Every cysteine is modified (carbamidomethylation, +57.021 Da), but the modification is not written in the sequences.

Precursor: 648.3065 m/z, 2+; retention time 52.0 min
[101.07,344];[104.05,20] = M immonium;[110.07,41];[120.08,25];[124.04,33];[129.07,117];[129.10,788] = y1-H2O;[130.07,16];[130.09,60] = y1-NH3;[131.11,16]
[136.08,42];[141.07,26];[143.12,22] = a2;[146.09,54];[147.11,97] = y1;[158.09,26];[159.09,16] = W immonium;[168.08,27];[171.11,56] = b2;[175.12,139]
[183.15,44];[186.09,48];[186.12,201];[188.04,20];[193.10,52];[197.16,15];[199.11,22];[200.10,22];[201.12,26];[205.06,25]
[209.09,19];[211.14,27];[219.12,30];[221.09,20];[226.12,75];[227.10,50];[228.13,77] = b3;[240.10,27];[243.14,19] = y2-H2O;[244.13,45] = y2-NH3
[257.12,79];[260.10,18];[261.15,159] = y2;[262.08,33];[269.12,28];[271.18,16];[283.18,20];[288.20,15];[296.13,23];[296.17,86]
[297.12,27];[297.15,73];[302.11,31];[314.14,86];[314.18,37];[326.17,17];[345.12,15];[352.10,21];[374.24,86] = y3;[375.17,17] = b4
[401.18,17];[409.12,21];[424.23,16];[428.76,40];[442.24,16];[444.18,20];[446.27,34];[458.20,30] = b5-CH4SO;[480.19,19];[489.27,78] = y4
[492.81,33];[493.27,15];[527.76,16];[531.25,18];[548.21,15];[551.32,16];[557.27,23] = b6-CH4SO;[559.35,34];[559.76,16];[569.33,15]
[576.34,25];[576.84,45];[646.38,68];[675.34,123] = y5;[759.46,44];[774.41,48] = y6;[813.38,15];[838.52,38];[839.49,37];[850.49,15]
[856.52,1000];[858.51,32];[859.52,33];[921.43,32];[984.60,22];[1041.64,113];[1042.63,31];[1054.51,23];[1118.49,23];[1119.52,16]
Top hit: LGGM(+15.99)M(+15.99)VWDLNK
Conf.: very strong
PTMs: oxidation on M4 and oxidation on M5
Monoisotopic mass: 1294.6050 Da
Bonds covered: 9 of 10
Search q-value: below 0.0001

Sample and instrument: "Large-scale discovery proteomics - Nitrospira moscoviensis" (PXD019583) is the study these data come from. Derived from Nitrospira moscoviensis. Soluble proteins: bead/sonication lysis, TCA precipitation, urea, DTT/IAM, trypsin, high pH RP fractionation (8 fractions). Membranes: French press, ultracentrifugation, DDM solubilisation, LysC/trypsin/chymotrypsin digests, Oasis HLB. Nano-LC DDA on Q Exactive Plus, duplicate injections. Recorded for this sample: run type: fraction series; strain: M-1; genome: NZ_CP011801.1; material: cells; medium: NOB mineral salts medium with nitrite; setting: membrane bioreactor, steady state; extract: soluble protein fraction, high pH reversed-phase fractionated; fraction: high pH fraction 6. For digestion, trypsin was used.